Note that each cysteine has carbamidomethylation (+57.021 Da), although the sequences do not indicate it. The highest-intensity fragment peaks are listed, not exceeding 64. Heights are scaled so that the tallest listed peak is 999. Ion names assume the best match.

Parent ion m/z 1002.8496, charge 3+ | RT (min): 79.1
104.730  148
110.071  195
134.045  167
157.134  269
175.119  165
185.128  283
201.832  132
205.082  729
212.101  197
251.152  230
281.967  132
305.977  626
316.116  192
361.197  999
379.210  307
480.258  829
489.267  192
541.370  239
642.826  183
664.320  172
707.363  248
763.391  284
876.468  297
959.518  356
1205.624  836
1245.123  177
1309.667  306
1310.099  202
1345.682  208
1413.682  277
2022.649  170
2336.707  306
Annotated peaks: {"imm(H)": 110.07, "y1+": 134.05, "AL-CO internal": 157.13, "AL internal": 185.13, "y2+": 205.08, "b2+": 251.15, "DEA internal": 316.12, "b3-H2O+": 361.20, "b3+": 379.21, "b9-H2O++": 480.26, "b9++": 489.27, "b6+": 664.32, "b7+": 763.39, "b8+": 876.47, "b9-H2O+": 959.52, "b11+": 1205.62, "b23++": 1309.67}
Leading candidate: HLQPGMVLTVEPGIYFIDHLLDEALAD [0.90]
Modifications: none | Chemical formula: C138H212N32O41S | Theoretical neutral mass: 3005.5208 Da | Mass error: +2.0 ppm | Matched intensity: 66% | Bonds covered: 10 of 26 | Observed mass: 3005.527 Da

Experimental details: This sample is of Homo sapiens origin. Sample conditions: run type: fraction series; material: kidney cortex biopsy, pooled; fraction: gel slice 13. Enzyme used for proteolysis: trypsin. Instrument of acquisition: Q Exactive HF.